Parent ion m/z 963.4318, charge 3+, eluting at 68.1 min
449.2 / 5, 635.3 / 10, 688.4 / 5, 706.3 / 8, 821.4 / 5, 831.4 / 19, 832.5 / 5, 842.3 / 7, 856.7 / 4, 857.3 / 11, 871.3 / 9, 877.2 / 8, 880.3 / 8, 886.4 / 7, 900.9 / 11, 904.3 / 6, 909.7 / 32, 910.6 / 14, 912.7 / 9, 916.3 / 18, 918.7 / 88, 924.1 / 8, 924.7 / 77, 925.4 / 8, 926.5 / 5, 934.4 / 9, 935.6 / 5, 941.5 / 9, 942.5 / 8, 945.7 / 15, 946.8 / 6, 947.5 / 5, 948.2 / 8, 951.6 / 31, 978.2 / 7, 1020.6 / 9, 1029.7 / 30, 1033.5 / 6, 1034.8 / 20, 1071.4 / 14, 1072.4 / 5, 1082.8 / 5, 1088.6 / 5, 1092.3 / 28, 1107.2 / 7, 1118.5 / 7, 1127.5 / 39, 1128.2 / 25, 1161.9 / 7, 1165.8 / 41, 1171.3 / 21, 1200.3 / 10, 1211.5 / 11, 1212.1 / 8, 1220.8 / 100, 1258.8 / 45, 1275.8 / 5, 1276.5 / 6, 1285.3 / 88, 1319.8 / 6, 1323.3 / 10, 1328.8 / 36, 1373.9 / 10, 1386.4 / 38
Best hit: AATEWFDLHPEDSDDAEKPVSVESDV, probability 0.99
Error: +2.2 ppm
Explained intensity: 69%
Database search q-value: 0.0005
Neutral mass: 2887.274 Da
Stretches of unproven order: P10-A16, E17-K18, P19-V20
Labelled peaks:
ion	m/z
y4	449.2
y6	635.3
b6-H2O	688.4
b6	706.3
b7	821.4
y8	831.4
y8 13C	832.5
b23^3	857.3
y17^2	909.7
y24^3 or b8-H2O	916.3
b25^3	924.7
b8	934.4
b8 13C	935.6
y9-H2O	941.5
y18^2	978.2
b18-H2O^2	1020.6
b18^2	1029.7
y19^2	1034.8
b9	1071.4
b9 13C	1072.4
y10	1088.6
y20^2	1092.3
b20-H2O^2	1118.5
b20^2	1127.5
y21^2	1165.8
b21^2	1171.3
b22-H2O^2	1211.5
b22^2	1220.8
y22^2	1258.8
b23^2	1285.3
y23^2	1323.3
b24^2	1328.8
y24^2	1373.9
b25^2	1386.4

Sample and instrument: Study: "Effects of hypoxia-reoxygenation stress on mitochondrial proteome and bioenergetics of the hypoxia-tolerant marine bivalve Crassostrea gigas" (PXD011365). Source species: Magallana gigas. Sample details: material: gill mitochondria. Proteins were proteolysed with trypsin. Frag. method: CID. MS2 resolution: low (0.5 m/z tolerance).